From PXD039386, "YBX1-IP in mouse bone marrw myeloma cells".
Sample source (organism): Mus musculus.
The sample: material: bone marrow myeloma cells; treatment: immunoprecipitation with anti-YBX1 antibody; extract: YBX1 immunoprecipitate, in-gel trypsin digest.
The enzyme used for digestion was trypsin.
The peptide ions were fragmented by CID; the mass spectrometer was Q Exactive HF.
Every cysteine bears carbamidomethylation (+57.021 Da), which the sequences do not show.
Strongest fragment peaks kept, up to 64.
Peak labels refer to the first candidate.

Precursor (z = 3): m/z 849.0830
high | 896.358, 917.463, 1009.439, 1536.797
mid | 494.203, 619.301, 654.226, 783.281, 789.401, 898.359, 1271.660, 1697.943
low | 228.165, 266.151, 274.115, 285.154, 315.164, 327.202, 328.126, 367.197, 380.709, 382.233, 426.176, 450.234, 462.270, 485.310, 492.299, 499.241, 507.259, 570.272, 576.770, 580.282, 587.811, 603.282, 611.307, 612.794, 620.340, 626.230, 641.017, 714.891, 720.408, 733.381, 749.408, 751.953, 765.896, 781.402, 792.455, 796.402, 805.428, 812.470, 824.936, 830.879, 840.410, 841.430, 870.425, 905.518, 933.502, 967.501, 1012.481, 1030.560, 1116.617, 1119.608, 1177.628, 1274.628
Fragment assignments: 619.301: y6, 789.401: y8 +GL, 917.463: y10 +GA, 1030.560: y11 +L, 587.811: y13++ +SG, 1271.660: y14 +P, 1536.797: y17 +PPA, 494.203: b4, 654.226: b5 +C, 783.281: b6 +E, 896.358: b7 +L, 1009.439: b8 +L, 507.259: y11-NH3++, 1012.481: b21-NH3++, 266.151: int(PPA), 285.154: int(GLGG), 450.234: int(PPAPS)
Candidate sequences:
1. [Acetyl]-AENHCELLPPAPSGLGAGLGGGLCR [0.90]
Mods: acetylation on the N-terminus
Formula: C107H173N33O35S2
Calculated monoisotopic mass: 2544.2213 Da
Precursor mass error: +2.3 ppm
Bond coverage: 11 of 24
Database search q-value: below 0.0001
From protein: BTB/POZ domain-containing protein KCTD5 (Kctd5, Q8VC57)
Taxon: Mus musculus